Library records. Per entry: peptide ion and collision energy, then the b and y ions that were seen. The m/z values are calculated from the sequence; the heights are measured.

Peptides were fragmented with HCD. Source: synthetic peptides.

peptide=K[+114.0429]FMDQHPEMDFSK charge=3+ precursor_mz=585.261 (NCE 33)
147.113 25 y1
234.145 18 y2
381.213 26 y3
390.214 13 b2
427.192 33 y7 2+
451.203 3 b6 2+
495.721 11 y8 2+
496.240 7 y4
521.254 7 b3
559.750 8 y9 2+
617.264 14 y10 2+
627.281 13 y5
636.281 6 b4
682.784 57 y11 2+
687.284 14 b10 2+
756.323 51 y6
764.340 12 b5
853.376 100 y7
901.398 11 b6
990.435 9 y8
1233.521 4 y10

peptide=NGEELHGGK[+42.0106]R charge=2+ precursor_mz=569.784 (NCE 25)
172.072 11 b2
175.119 26 y1
301.114 23 b3
402.246 7 y3
419.730 33 y7 2+
430.157 40 b4
459.267 92 y4
484.251 24 y8 2+
512.762 31 y9 2+
543.241 11 b5
596.326 100 y5
680.300 51 b6
709.410 54 y6
838.453 47 y7
964.448 12 b9

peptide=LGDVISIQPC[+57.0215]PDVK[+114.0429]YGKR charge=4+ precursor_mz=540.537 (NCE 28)
171.113 2 b2
175.119 3 y1
286.140 6 b3
360.235 2 y3
385.208 9 b4
432.756 2 y6 2+
445.228 19 y10 3+
498.292 6 b5
523.299 3 y4
538.796 32 y8 2+
585.324 11 b6
618.811 13 y9 2+
667.338 100 y10 2+
698.408 3 b7
731.367 3 y11 2+
765.437 2 y5
787.909 1 y12 2+
831.425 3 y13 2+
864.505 2 y6
1076.585 20 y8

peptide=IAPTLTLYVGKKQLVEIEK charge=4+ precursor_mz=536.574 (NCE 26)
147.113 2 y1
185.128 24 b2
389.239 1 y3
424.262 2 y11 3+
478.617 5 y12 3+
493.798 2 y8 2+
516.312 2 y13 3+
549.994 1 y14 3+
579.350 1 b11 2+
586.356 10 y10 2+
587.689 3 y15 3+
597.361 2 b6
617.350 3 y5
621.371 4 y16 3+
635.890 11 y11 2+
653.722 100 y17 3+
666.394 2 b18 3+
677.401 11 y18 3+
717.422 10 y12 2+
773.964 3 y13 2+
824.488 6 y14 2+
881.030 6 y15 2+
931.554 4 y16 2+

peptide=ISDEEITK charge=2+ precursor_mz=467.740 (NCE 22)
147.113 2 y1
201.123 28 b2
248.160 4 y2
316.150 2 b3
361.245 2 y3
411.198 1 y7 2+
490.287 2 y4
574.235 2 b5
619.330 6 y5
734.357 55 y6
821.389 100 y7

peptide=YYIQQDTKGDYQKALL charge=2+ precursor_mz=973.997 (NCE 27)
327.134 91 b2
440.218 16 b3
444.318 22 y4
568.277 12 b4
696.335 8 b5
752.341 10 b12 2+
754.391 17 y13 2+
810.933 16 y14 2+
816.389 15 b13 2+
851.907 100 b14 2+
892.465 7 y15 2+
907.488 11 y8
908.449 69 b15 2+
1136.631 12 y10
1212.553 15 b10
1251.658 16 y11
1375.616 12 b11
1379.717 9 y12
1503.675 15 b12
1507.775 8 y13
1620.859 10 y14

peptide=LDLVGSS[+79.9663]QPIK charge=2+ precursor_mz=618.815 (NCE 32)
147.113 22 y1
229.118 96 b2
260.197 9 y2
342.202 100 b3
357.250 50 y3
485.308 23 y4
796.360 99 y7
895.428 39 y8
1008.513 20 y9
1123.539 8 y10

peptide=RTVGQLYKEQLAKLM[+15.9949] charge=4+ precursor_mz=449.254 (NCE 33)
166.053 27 y1
207.627 2 b4 2+
258.156 57 b2
271.656 2 b5 2+
279.137 47 y2
357.224 64 b3
407.232 36 y3
414.246 98 b4
478.269 74 y4
488.778 49 y8 2+
538.298 15 b9 2+
542.305 100 b5
570.310 52 y9 2+
591.353 25 y5
602.328 10 b10 2+
626.852 20 y10 2+
655.389 13 b6
719.412 14 y6
818.452 9 b7
819.450 4 y14 2+
848.455 27 y7
976.550 8 y8

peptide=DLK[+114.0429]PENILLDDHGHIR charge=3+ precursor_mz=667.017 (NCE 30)
175.119 7 y1
229.118 5 b2
288.203 2 y2
310.175 3 y5 2+
367.688 3 y6 2+
425.202 1 y7 2+
425.262 3 y3
471.256 45 b3
481.744 3 y8 2+
482.283 6 y4
538.286 4 y9 2+
568.309 3 b4
619.342 14 y5
651.849 7 y11 2+
716.371 6 y12 2+
734.369 8 y6
759.383 2 b12 2+
764.897 100 y13 2+
811.394 1 b6
849.396 17 y7
885.966 11 y14 2+
962.480 20 y8
1075.564 17 y9
1188.648 2 y10
1302.691 3 y11

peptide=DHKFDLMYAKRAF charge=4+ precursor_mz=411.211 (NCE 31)
166.086 15 y1
253.093 69 b2
264.632 15 b4 2+
296.682 15 y5 2+
322.145 31 b5 2+
378.214 69 y6 2+
378.687 8 b6 2+
381.188 15 b3
443.734 77 y7 2+
463.916 15 y11 3+
500.276 54 y8 2+
509.603 15 y12 3+
521.319 92 y4
528.257 23 b4
557.789 31 y9 2+
592.357 100 y5
631.324 15 y10 2+
643.283 15 b5
755.420 77 y6
886.460 15 y7
887.408 15 b7

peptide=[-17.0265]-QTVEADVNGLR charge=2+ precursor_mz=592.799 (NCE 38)
175.119 67 y1
213.087 7 b2
288.203 7 y2
312.155 18 b3
345.224 29 y3
441.198 16 b4
459.267 62 y4
558.336 88 y5
627.262 2 b6
673.363 90 y6
744.400 100 y7
873.442 47 y8
972.511 2 y9

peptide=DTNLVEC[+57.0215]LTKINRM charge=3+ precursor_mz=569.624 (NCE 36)
150.058 93 y1
217.082 48 b2
306.159 5 y2
331.125 25 b3
331.194 5 y5 2+
381.718 4 y6 2+
420.202 20 y3
438.260 5 y7 2+
444.209 10 b4
518.276 44 y8 2+
533.286 27 y4
582.797 75 y9 2+
632.331 100 y10 2+
661.381 25 y5
688.873 38 y11 2+
701.356 3 b12 2+
745.895 29 y12 2+
762.429 34 y6
779.406 4 b13 2+
875.513 16 y7
1035.544 11 y8
1164.586 13 y9
1263.655 3 y10